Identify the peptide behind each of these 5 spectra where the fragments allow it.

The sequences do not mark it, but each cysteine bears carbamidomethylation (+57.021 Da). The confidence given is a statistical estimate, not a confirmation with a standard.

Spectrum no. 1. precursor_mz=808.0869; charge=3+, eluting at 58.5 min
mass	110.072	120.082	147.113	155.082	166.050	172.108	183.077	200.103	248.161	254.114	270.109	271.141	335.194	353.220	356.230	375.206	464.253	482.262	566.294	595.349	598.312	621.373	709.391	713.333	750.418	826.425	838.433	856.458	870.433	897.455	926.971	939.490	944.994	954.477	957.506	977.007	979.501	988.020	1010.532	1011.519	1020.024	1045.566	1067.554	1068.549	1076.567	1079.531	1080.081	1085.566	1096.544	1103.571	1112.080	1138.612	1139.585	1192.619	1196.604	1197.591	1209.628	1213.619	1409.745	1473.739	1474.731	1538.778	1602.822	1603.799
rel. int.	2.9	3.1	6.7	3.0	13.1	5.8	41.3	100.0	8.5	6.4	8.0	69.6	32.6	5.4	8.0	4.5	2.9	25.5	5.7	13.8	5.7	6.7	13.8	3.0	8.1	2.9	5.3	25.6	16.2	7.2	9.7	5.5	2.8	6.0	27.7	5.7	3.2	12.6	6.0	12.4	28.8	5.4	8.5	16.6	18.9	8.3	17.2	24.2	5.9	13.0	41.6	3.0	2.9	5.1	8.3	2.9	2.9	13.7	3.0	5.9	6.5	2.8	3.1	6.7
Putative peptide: AQAISVLHEM[Oxidation]IQQTFNLFSTK [high]
Matched peaks: y1 147.113, y2 248.161, y3 335.194, y4 482.262, y5 595.349, y6 709.391, y7 856.458, y8 957.506, y9 1085.566, y10 1213.619, y12 1473.739, y14^2 870.433, y15^2 926.971, y17^2 1020.024, y18^2 1076.567, y19^2 1112.080, b2 200.103, b3 271.141, b10 1096.544, b11 1209.628, y4-H2O 464.253, y8-H2O 939.490, y9-H2O 1067.554, y10-NH3 1196.604, y10-H2O^2 598.312, y12-CH4SO 1409.745, y14-CH4SO^2 838.433, y17-CH4SO^2 988.020, y19-CH4SO^2 1080.081, y19-NH3^2 1103.571, b2-NH3 183.077, b3-NH3 254.114, b10-NH3 1079.531, a2 172.108, a10 1068.549, int(FNL) 375.206, immonium H 110.072, immonium F 120.082, y12+i 1474.731

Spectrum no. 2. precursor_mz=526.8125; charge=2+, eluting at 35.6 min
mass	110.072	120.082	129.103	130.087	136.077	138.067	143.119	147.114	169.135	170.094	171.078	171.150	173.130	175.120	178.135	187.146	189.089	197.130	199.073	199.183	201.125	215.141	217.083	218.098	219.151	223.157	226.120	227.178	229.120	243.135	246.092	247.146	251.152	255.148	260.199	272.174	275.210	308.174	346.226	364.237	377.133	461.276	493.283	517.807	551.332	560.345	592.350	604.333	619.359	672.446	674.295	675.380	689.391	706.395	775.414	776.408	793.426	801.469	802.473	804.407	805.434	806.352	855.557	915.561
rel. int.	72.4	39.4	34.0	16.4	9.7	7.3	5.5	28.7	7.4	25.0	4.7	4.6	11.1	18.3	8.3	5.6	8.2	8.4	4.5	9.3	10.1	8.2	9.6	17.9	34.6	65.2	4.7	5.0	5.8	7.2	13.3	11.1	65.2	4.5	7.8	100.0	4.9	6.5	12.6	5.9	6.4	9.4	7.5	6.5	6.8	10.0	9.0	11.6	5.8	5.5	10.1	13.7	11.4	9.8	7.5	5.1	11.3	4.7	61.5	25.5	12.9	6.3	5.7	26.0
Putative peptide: HLLEVNSLK [high]
Matched peaks: y1 147.114, y2 260.199, y4 461.276, y5 560.345, y6 689.391, y7 802.473, y8 915.561, b2 251.152, b3 364.237, b4 493.283, b4^2 247.146, b5 592.350, b6 706.395, b7 793.426, y1-H2O 129.103, y1-NH3 130.087, b3-H2O 346.226, b7-H2O 775.414, a2 223.157, precursor-H2O^2 517.807, int(SL-CO) 173.130, int(LL-CO) 199.183, int(SL) 201.125, int(LE-CO) 215.141, int(LL) 227.178, int(EV) 229.120, int(LE) 243.135, immonium H 110.072

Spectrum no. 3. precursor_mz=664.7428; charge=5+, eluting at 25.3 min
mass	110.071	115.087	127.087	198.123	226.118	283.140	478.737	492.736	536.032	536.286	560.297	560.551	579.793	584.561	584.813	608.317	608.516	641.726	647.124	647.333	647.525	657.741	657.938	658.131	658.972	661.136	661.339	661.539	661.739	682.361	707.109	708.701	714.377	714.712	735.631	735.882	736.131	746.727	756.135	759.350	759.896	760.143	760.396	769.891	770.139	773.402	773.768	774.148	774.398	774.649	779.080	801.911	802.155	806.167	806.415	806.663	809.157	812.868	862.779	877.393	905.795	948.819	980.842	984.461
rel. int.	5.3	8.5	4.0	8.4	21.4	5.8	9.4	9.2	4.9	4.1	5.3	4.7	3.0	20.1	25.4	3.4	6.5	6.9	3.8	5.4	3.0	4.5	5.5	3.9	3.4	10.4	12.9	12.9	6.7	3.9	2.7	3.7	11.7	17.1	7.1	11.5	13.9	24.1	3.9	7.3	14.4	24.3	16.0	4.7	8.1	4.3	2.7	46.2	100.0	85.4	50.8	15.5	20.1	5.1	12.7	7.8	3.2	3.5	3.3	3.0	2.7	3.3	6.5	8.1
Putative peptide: PQGPPQQGGHPPPPQGRPQGPPQQGGHPRPPR with an M+1 precursor [low]
Matched peaks: y20^3 714.377, y21^3 746.727, y22^3 779.080, y25^3 862.779, b2 226.118, b3 283.140, b10 984.461, b10^2 492.736, a2 198.123, precursor-NH3^5 661.136, immonium H 110.071, precursor-NH3^5+i 661.339, precursor-NH3^5+2i 661.539, precursor-NH3^5+3i 661.739, y20^3+i 714.712

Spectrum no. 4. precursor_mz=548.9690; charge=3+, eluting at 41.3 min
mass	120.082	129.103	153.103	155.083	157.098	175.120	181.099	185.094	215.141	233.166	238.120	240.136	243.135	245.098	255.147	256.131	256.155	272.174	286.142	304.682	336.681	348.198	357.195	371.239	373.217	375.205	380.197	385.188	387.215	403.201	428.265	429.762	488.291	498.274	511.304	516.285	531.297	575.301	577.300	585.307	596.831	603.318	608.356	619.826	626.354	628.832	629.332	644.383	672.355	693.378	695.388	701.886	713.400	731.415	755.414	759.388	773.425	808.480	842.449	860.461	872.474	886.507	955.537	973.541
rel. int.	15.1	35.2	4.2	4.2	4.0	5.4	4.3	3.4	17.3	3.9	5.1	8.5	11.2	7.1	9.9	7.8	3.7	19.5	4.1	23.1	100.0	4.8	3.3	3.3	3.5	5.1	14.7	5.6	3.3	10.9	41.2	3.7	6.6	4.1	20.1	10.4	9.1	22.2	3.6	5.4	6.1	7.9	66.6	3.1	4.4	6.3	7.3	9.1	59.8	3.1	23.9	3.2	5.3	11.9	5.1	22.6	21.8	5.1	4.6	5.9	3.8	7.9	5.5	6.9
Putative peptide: LEKPGTFLSPM[Oxidation]GVPR [high]
Matched peaks: y1 175.120, y2 272.174, y3 371.239, y4 428.265, y5 575.301, y6 672.355, y6^2 336.681, y7 759.388, y7^2 380.197, y8 872.474, y13^2 701.886, b2 243.135, b6 626.354, b7 773.425, b7^2 387.215, b8 886.507, b9 973.541, y2-NH3 255.147, y5-CH4SO 511.304, y6-CH4SO 608.356, y6-CH4SO^2 304.682, y7-CH4SO 695.388, y7-CH4SO^2 348.198, b7-H2O 755.414, b9-H2O 955.537, b12-H2O^2 628.832, a2 215.141, int(GV-CO) 129.103, int(PG) 155.083, int(GV) 157.098, int(SP) 185.094, int(PGT-H2O) 238.120, int(PM[Oxidation]) 245.098, int(PGT) 256.131, int(PGTF) 403.201, int(PGTFL) 516.285, int(PGTFLS) 603.318, immonium F 120.082, b12-H2O^2+i 629.332

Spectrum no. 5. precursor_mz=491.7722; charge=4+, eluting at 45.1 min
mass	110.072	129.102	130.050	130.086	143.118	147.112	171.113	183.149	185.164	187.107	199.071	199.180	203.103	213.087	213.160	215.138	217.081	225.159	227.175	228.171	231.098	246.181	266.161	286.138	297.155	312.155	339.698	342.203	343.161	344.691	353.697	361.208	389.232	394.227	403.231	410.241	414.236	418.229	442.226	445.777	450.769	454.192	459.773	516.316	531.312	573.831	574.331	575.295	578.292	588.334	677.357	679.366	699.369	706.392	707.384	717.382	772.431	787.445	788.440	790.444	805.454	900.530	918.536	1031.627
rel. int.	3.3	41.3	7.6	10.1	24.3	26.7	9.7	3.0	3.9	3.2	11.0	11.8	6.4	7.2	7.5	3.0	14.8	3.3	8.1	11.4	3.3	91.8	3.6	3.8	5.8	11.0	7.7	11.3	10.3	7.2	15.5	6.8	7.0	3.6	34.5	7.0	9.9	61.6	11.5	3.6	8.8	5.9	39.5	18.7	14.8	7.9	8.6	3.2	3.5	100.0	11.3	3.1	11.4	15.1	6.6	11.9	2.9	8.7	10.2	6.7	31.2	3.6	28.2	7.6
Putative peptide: KPEHTLVLLDTEGLGDVK [high]
Matched peaks: y1 147.112, y2 246.181, y3 361.208, y4 418.229, y5 531.312, y5^2 266.161, y6 588.334, y7 717.382, b5^2 297.155, b6 706.392, b6^2 353.697, b7 805.454, b7^2 403.231, b8 918.536, b8^2 459.773, b9 1031.627, b9^2 516.316, b10^2 573.831, y1-H2O 129.102, y1-NH3 130.086, y2-H2O 228.171, y7-H2O 699.369, b5-H2O 575.295, b6-H2O^2 344.691, b7-H2O 787.445, b7-H2O^2 394.227, b8-H2O 900.530, b8-H2O^2 450.769, int(GL-CO) 143.118, int(GL) 171.113, int(LV-CO) 185.164, int(DT-H2O) 199.071, int(LL-CO) 199.180, int(TE-CO) 203.103, int(TE-H2O) 213.087, int(LV) 213.160, int(TL) 215.138, int(DT) 217.081, int(LL) 227.175, int(TE) 231.098, int(LGD) 286.138, int(LLD) 342.203, int(GLGD) 343.161, int(PEHTL) 578.292, int(PEHTLV) 677.357, immonium H 110.072, b10^2+i 574.331

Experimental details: Sample species: Homo sapiens. enzyme=trypsin. Fragmented using HCD.